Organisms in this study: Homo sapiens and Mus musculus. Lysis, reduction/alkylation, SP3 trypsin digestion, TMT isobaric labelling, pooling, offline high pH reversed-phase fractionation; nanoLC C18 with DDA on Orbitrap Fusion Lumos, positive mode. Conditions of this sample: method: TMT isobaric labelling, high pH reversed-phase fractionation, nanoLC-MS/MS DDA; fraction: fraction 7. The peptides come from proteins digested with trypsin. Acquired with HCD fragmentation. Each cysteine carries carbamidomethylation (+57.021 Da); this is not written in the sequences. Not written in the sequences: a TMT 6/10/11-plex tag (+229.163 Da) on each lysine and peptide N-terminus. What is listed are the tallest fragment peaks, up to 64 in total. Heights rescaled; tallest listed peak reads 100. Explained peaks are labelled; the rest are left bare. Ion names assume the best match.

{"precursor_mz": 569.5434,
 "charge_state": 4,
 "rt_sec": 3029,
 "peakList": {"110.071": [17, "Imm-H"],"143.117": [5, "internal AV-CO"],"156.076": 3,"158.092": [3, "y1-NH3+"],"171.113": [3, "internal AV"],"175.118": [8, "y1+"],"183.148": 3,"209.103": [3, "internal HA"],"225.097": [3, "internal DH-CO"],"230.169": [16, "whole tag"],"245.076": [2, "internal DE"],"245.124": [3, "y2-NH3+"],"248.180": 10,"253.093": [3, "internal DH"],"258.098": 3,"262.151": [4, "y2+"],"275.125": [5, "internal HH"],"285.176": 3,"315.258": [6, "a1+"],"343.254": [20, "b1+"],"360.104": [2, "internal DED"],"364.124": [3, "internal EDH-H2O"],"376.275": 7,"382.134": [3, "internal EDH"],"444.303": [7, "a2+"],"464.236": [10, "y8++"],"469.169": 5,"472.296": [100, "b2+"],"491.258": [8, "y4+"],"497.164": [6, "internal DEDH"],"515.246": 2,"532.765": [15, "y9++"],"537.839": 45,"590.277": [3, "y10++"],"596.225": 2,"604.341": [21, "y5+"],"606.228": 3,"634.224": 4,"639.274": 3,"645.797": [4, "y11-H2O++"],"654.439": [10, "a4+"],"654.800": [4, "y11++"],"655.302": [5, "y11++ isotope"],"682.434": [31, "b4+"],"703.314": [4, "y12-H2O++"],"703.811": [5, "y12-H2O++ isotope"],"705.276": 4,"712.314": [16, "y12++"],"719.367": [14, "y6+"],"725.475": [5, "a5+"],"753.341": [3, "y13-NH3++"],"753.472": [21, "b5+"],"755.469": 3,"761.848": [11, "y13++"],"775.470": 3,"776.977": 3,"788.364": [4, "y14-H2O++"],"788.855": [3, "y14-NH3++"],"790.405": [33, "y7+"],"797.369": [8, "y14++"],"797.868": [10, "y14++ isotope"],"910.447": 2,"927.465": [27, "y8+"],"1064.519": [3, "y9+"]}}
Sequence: LEPLAVDEDHHADLTQSR
Assignment confidence: near certain
Modifications: only the fixed ones
Formula: C94[13C]4H156N27[15N]O34
Monoisotopic mass: 2274.1443 Da
Precursor error: +0.1 ppm
Intensity explained: 82%
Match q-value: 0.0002
Species: Mus musculus
Neutral mass: 2274.144 Da
Residues whose order the peaks leave open: P3-L4, T15-Q16